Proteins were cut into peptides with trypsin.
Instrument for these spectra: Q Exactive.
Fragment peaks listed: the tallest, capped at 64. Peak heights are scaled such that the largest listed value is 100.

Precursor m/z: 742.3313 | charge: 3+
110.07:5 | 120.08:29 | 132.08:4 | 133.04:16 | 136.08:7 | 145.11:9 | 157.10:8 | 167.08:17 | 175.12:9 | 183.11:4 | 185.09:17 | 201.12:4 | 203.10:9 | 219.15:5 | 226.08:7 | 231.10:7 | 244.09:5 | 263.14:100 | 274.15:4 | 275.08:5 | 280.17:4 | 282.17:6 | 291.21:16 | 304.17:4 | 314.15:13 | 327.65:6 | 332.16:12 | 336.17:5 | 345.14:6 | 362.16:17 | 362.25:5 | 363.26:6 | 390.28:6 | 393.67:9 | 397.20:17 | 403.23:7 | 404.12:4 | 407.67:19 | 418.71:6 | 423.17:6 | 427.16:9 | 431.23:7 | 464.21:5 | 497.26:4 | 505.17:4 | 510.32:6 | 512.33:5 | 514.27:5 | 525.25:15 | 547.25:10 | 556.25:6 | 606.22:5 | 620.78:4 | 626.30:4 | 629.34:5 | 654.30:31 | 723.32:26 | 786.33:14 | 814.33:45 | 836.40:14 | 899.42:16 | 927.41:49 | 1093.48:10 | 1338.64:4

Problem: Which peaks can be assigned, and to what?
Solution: imm. H at 110.07; imm. F at 120.08; imm. C(cam) at 133.04; intact tag at 145.11; PS-CO internal at 157.10; PS-H2O internal at 167.08; VT-H2O internal at 183.11; PS internal at 185.09; VT internal at 201.12; TT internal at 203.10; TE internal at 231.10; DQ internal at 244.09; y2 at 263.14; NC[Carbamidomethyl] internal at 275.08; b1 at 282.17; PSF-H2O internal at 314.15; b4 2+ at 327.65; PSF internal at 332.16; TEN internal at 345.14; b2 at 397.20; ENC[Carbamidomethyl] internal at 404.12; b5 2+ at 407.67; y3 at 423.17; PSFV internal at 431.23; b6 2+ at 464.21; a3 at 497.26; TENC[Carbamidomethyl] internal at 505.17; b3 at 525.25; b8-H2O 2+ at 547.25; b8 2+ at 556.25; b9-H2O 2+ at 620.78; a4 at 626.30; b4 at 654.30; a5 at 786.33; b5 at 814.33; a6 at 899.42; b6 at 927.41; b8-H2O at 1093.48

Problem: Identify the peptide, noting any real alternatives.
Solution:
1. [iTRAQ4plex]-HDQEC[Carbamidomethyl]LPSFVTTENC[Carbamidomethyl]PF: 0.99